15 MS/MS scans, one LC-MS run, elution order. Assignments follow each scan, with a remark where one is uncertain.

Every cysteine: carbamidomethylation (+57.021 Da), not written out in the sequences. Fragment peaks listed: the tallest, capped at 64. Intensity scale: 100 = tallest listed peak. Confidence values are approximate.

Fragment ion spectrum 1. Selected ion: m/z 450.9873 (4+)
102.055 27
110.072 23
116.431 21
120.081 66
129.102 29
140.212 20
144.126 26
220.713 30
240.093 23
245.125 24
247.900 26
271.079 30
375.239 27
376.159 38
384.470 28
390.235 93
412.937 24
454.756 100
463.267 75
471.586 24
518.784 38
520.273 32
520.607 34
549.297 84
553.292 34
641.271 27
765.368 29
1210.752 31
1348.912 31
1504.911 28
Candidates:
- RRPLAANEQSESSLSR (prob. 0.90)
Peak labels: 454.756 b8^2 | 390.235 b7^2 | 549.297 y5 | 518.784 b9^2 | 553.292 b10-H2O^2 | 765.368 y7 | 375.239 y3 | 102.055 imm(E) | 245.125 y2-NH3

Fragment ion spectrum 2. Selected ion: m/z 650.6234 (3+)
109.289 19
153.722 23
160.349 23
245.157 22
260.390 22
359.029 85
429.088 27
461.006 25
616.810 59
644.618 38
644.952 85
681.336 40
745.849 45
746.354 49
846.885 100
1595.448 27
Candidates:
- QESDEESRPQNTNYPR (prob. 0.90)
Peak labels: 846.885 y14^2 | 644.952 prec-NH3^3 | 616.810 y10^2 | 746.354 y6-H2O | 745.849 y12^2 | 681.336 y11^2 | 644.618 prec-H2O^3

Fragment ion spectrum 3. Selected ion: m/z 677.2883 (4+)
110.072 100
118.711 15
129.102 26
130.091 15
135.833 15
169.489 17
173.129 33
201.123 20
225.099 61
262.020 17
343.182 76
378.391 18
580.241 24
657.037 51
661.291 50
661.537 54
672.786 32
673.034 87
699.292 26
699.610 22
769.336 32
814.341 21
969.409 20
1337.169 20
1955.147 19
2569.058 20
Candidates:
- HSLASDSAAEDKDSM(+15.99)ETDDCPRPR (prob. 0.90)
Peak labels: 110.072 imm(H) | 673.034 prec-NH3^4 | 343.182 y5^2 | 225.099 b2 | 661.537 prec-CH4SO^4 M+1 | 661.291 prec-CH4SO^4 | 173.129 internal-SL-CO | 769.336 b8 | 672.786 prec-H2O^4 | 699.292 y18^3 | 2569.058 y23 | 201.123 internal-SL | 969.409 b10

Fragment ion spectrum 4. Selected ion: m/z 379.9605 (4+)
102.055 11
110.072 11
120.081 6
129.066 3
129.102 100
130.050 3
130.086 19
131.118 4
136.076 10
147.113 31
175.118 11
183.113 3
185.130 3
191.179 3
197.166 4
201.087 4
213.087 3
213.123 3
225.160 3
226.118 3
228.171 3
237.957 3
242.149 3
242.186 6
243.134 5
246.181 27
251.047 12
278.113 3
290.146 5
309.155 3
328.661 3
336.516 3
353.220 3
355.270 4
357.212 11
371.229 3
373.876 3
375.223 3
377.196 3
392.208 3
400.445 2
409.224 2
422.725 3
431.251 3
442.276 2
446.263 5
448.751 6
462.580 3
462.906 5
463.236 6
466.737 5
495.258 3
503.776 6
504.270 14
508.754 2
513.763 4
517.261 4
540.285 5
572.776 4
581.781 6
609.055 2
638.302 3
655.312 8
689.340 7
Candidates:
- LKIETDKENAEVK (prob. 0.99)
Peak labels: 129.102 y1-H2O | 147.113 y1 | 246.181 y2 | 130.086 y1-NH3 | 357.212 y3-H2O | 102.055 imm(E) | 689.340 y6 | 242.186 b2 | 581.781 y10^2 | 446.263 y4 | 466.737 y8^2 | 355.270 b3 | 572.776 y10-H2O^2 | 517.261 y9^2 | 375.223 y3 | 228.171 y2-H2O | 225.160 b2-NH3 | 353.220 internal-KIE-H2O | 371.229 internal-KIE | 409.224 y7^2

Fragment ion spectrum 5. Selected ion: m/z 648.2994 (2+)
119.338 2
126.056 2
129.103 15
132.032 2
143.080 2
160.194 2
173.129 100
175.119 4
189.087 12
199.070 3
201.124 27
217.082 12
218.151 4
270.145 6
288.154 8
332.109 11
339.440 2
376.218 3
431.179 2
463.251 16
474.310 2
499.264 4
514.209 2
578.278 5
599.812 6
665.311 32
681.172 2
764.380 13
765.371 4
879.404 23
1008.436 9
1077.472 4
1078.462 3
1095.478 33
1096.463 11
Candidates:
- SLSEDVSDSGTAK (prob. 0.99)
Peak labels: 173.129 a2 | 1095.478 y11 | 665.311 y7 | 201.124 b2 | 879.404 y9 | 463.251 y5 | 129.103 y1-H2O | 764.380 y8 | 189.087 internal-SE-CO | 217.082 internal-SE | 332.109 internal-SED | 1008.436 y10 | 288.154 b3 | 270.145 b3-H2O | 578.278 y6 | 1077.472 y11-H2O | 218.151 y2 | 376.218 y4 | 199.070 internal-SE-H2O | 1078.462 b11 | 431.179 internal-SEDV | 514.209 b5-H2O

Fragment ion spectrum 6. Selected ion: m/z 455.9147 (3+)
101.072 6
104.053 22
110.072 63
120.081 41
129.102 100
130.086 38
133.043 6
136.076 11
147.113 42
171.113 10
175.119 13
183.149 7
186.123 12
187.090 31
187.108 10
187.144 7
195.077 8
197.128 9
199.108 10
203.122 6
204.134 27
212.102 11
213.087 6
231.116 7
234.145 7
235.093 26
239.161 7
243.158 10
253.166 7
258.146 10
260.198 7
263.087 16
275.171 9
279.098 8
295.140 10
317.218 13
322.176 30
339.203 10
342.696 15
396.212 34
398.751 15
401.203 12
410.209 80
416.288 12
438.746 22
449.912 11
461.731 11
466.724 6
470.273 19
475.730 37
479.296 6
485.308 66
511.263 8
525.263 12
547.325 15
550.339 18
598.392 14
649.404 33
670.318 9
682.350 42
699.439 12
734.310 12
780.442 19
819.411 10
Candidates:
- LRAEPDHMVLGK (prob. 0.99)
Peak labels: 129.102 y1-H2O | 410.209 b7^2 | 110.072 imm(H) | 147.113 y1 | 682.350 b6 | 130.086 y1-NH3 | 475.730 b8^2 | 204.134 y2 | 104.053 imm(M) | 470.273 b4 | 342.696 y6^2 | 547.325 y5 | 317.218 y3 | 525.263 b9^2 | 186.123 y2-H2O | 416.288 y4 | 401.203 b7-H2O^2 | 449.912 prec-H2O^3 | 187.108 y2-NH3 | 171.113 internal-LG | 819.411 b7 | 231.116 internal-MV | 253.166 b2-NH3 | 213.087 internal-PD | 203.122 internal-MV-CO | 466.724 b8-H2O^2

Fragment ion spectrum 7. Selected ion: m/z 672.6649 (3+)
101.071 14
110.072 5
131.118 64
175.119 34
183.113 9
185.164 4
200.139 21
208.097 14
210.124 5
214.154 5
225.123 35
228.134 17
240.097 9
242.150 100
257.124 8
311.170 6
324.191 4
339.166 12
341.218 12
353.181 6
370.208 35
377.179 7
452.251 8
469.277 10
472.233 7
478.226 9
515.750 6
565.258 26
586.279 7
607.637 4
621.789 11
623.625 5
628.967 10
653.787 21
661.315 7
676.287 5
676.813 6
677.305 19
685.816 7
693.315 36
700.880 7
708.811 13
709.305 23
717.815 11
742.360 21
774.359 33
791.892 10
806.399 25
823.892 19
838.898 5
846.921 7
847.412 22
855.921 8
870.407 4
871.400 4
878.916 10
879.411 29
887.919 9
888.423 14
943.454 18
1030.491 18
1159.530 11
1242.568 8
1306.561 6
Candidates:
- LQQVLQM(+15.99)ESHIQSTSDR (prob. 0.99)
Peak labels: 242.150 b2 | 693.315 y6 | 225.123 b2-NH3 | 370.208 b3 | 175.119 y1 | 774.359 y13^2 | 879.411 y15-NH3^2 | 565.258 y5 | 806.399 y7 | 709.305 y12-NH3^2 | 653.787 y11^2 | 200.139 internal-QV-CO | 742.360 y13-CH4SO^2 | 823.892 y14^2 | 1030.491 y9 | 943.454 y8 | 228.134 internal-QV | 888.423 y15^2 M+1 | 101.071 imm(Q) | 708.811 y12-H2O^2 | 341.218 internal-QVL | 717.815 y12^2 | 1159.530 y10 | 621.789 y11-CH4SO^2 | 791.892 y14-CH4SO^2 | 878.916 y15-H2O^2 | 469.277 b4 | 478.226 y4 | 887.919 y15^2 | 855.921 y15-CH4SO^2 | 257.124 internal-QQ | 452.251 b4-NH3 | 1242.568 y11-CH4SO | 377.179 y3 | 685.816 y12-CH4SO^2 | 472.233 y8^2 | 353.181 b3-NH3 | 1306.561 y11 | 515.750 y9^2 | 110.072 imm(H) | 214.154 a2 | 676.287 y6-NH3

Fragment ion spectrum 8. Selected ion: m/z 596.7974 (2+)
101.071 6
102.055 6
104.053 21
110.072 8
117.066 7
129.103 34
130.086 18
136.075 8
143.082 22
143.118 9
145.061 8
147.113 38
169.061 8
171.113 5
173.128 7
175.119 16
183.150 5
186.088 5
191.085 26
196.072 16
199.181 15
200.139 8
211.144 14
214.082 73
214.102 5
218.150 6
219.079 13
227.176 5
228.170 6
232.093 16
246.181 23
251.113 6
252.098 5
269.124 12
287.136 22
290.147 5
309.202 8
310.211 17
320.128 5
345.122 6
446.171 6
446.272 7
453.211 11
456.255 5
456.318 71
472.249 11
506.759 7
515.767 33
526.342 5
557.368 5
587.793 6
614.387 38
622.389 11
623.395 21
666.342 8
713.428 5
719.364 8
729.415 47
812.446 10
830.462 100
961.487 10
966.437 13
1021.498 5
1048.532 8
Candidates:
- GSSMTDGTPLVK (prob. 0.99)
Peak labels: 830.462 y8 | 214.082 b3-H2O | 456.318 y4 | 729.415 y7 | 147.113 y1 | 614.387 y6 | 129.103 y1-H2O | 515.767 y10-H2O^2 | 191.085 internal-SM-CO | 246.181 y2 | 104.053 imm(M) | 130.086 y1-NH3 | 310.211 internal-PLV | 232.093 b3 | 211.144 internal-PL | 219.079 internal-SM | 472.249 y9-H2O^2 | 812.446 y8-H2O | 145.061 b2 | 1048.532 y10 | 117.066 a2 | 446.171 b5-H2O | 587.793 prec-H2O^2 | 345.122 b4-H2O | 228.170 y2-H2O | 183.150 internal-PL-CO | 320.128 internal-SMT | 557.368 y5

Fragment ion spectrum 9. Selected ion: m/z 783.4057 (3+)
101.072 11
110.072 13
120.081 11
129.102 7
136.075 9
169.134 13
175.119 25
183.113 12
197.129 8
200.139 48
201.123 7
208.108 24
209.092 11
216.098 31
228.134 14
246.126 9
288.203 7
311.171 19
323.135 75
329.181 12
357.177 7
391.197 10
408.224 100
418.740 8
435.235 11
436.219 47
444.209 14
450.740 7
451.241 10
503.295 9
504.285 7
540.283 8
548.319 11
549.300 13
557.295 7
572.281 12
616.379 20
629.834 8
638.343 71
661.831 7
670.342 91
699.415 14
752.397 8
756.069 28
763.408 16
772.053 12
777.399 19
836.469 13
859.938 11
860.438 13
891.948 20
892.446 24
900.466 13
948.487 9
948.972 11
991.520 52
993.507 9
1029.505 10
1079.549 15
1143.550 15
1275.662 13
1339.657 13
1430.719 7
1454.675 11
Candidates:
- QPNIISQLDPVNEHM(+15.99)LNTIR (prob. 0.99)
Peak labels: 670.342 y11^2 | 323.135 b3-NH3 | 638.343 y11-CH4SO^2 | 991.520 b9-H2O | 200.139 internal-NI-CO | 436.219 b4-NH3 | 216.098 internal-SQ | 175.119 y1 | 892.446 y15^2 M+1 | 208.108 b2-H2O | 616.379 y5 | 891.948 y15^2 | 311.171 internal-PVN | 777.399 prec-H2O^3 | 763.408 y6 | 1143.550 y9 | 228.134 internal-NI | 699.415 y6-CH4SO | 444.209 internal-SQLD | 110.072 imm(H) | 900.466 y7 | 836.469 y7-CH4SO | 1339.657 y11 | 169.134 internal-PV-CO | 549.300 b5-NH3 | 183.113 internal-IS-H2O | 329.181 internal-ISQ | 572.281 y9^2 | 101.072 a1 | 209.092 b2-NH3 | 548.319 b5-H2O | 435.235 b4-H2O | 1029.505 y8 | 503.295 y4 | 948.487 y16^2 | 540.283 y9-CH4SO^2 | 418.740 y7-CH4SO^2 | 197.129 internal-PV | 450.740 y7^2 | 288.203 y2 | 661.831 y11-NH3^2 | 357.177 internal-QLD | 1430.719 b13-H2O | 201.123 internal-IS

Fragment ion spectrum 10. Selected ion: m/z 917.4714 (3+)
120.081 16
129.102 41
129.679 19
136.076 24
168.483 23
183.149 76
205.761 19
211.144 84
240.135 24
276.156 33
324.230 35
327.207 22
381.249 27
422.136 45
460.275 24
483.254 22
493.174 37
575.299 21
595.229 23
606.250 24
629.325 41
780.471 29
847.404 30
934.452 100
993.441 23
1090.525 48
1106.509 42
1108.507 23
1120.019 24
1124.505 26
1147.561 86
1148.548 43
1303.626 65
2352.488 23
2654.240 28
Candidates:
- EM(+15.99)YALTQGTIPIIGVGGVSSGQDALEK (prob. 0.90)
Peak labels: 934.452 y9 | 1147.561 y12 | 211.144 internal-IP | 183.149 internal-IP-CO | 1303.626 y14 | 1090.525 y11 | 422.136 b3-H2O | 1106.509 b10-H2O | 129.102 y1-H2O | 493.174 b4-H2O | 276.156 y2 | 847.404 y8 | 381.249 internal-PIIG | 606.250 b5-H2O | 460.275 y4 | 136.076 imm(Y) | 993.441 b9-H2O | 575.299 y5

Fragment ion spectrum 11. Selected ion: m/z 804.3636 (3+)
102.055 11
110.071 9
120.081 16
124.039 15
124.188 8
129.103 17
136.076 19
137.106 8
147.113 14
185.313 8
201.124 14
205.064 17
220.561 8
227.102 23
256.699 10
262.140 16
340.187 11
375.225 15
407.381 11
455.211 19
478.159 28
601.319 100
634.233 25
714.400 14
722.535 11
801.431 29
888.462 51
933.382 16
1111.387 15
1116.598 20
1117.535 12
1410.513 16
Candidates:
- GM(+15.99)SADPEEYDLADLSSLPEIDK (prob. 0.99)
Peak labels: 601.319 y5 | 888.462 y8 | 801.431 y7 | 478.159 b5 | 634.233 internal-PEEYD | 227.102 internal-PE | 1116.598 y10 | 136.076 imm(Y) | 455.211 internal-PEID | 129.103 y1-H2O | 205.064 b2 | 262.140 y2 | 1410.513 b13 | 1111.387 b10 | 375.225 y3 | 147.113 y1 | 714.400 y6 | 201.124 internal-LS | 102.055 imm(E) | 340.187 internal-LPE

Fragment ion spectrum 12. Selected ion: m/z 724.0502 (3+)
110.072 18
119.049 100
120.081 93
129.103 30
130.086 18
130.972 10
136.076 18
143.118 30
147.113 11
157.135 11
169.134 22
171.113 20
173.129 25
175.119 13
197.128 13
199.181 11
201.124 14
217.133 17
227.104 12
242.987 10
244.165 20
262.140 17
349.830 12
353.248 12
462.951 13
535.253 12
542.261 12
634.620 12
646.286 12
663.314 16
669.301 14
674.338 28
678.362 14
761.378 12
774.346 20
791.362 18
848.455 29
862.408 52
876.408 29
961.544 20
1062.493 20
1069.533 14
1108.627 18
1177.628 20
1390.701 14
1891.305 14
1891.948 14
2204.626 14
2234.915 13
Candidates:
- AVLALHQDLFSLAQQCIDK (prob. 0.99)
Peak labels: 120.081 imm(F) | 862.408 y7 | 129.103 y1-H2O | 143.118 a2 | 848.455 b8 | 173.129 internal-SL-CO | 171.113 b2 | 961.544 b9 | 1177.628 b11-H2O | 774.346 y6-NH3 | 110.072 imm(H) | 791.362 y6 | 130.086 y1-NH3 | 1108.627 b10 | 262.140 y2 | 663.314 y5 | 201.124 internal-SL | 535.253 y4 | 646.286 y5-NH3 | 147.113 y1

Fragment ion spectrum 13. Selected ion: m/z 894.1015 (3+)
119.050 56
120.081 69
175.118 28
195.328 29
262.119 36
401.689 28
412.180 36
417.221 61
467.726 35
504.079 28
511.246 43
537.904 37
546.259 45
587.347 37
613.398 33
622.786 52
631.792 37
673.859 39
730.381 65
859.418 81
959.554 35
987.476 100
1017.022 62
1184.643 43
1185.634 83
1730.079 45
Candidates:
- PSVLGSM(+15.99)M(+15.99)VASTSAAASLQEALENAGR (prob. 0.60)
- something unlisted (prob. 0.40)
Peak labels: 987.476 y9 | 859.418 y8 | 730.381 y7 | 417.221 y4 | 546.259 y5 | 175.118 y1

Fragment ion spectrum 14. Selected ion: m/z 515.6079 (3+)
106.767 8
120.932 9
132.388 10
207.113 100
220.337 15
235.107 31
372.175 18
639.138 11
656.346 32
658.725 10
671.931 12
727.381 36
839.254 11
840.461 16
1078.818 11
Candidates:
- SFLEEVLASGLHSR (prob. 0.90)
Peak labels: 207.113 a2 | 727.381 y7 | 656.346 y6 | 235.107 b2 | 372.175 internal-LEE | 840.461 y8

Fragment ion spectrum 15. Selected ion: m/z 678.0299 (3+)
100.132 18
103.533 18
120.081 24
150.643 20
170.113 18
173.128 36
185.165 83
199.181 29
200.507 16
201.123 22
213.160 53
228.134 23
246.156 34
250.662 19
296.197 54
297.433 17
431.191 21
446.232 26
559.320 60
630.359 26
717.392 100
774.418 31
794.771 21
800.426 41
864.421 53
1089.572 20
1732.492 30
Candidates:
- VLTVTAVQENLM(+15.99)SALAEAR (prob. 0.90)
Peak labels: 717.392 y7 | 185.165 a2 | 559.320 y5 | 296.197 b3-H2O | 213.160 b2 | 864.421 y8 | 800.426 y8-CH4SO | 173.128 internal-TV-CO | 246.156 y2 | 630.359 y6 | 446.232 y4 | 228.134 internal-VQ | 201.123 internal-TV

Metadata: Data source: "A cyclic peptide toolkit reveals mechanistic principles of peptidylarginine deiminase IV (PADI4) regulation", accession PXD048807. The sample material stems from Mus musculus. Recorded for this sample: strain: E14 mouse embryonic stem cells; material: cell lysate; genotype: stable expression of human PADI4; extract: cyclic peptide pull-down. Digestion of the proteins employed trypsin. Setup: Q Exactive, HCD.